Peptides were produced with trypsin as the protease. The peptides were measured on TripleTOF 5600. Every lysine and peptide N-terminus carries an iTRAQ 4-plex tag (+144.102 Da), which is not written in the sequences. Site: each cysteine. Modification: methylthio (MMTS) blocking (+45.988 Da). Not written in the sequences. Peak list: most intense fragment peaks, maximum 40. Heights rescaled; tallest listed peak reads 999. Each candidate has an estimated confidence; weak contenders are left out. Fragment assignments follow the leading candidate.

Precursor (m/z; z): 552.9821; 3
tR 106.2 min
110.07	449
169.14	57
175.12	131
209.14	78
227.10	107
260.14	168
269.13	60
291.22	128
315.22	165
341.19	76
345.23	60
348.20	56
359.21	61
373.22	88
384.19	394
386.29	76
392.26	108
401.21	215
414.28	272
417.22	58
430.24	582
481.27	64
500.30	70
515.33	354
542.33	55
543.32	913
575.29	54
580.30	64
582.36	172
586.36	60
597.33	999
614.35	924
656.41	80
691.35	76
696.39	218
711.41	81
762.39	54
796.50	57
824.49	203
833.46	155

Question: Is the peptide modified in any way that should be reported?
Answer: Modifications to report: none.

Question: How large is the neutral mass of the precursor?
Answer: Neutral mass: 1655.924 Da; formula: (m/z − 1.00728) × 3.

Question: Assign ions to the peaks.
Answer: 110.07 imm(H) | 175.12 y1 | 227.10 int(PE) | 260.14 b1 | 345.23 a2 | 373.22 b2 | 384.19 y3-NH3 | 401.21 y3 | 430.24 b3 | 515.33 a4 | 543.32 b4 | 580.30 y5-NH3 | 586.36 a5 | 597.33 y5 | 614.35 b5 | 696.39 y6 | 711.41 b6 | 796.50 a7 | 824.49 b7 | 833.46 y7

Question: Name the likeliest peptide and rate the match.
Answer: DLGLAPIHVPVPER - near certain, 99%

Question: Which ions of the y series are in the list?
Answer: y1, y3, y5, y6 and y7.

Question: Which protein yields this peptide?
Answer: Aconitate hydratase A (DN052_06115, A0A2W1K6Y0), residues 414 to 427 (shared; other genes: 1).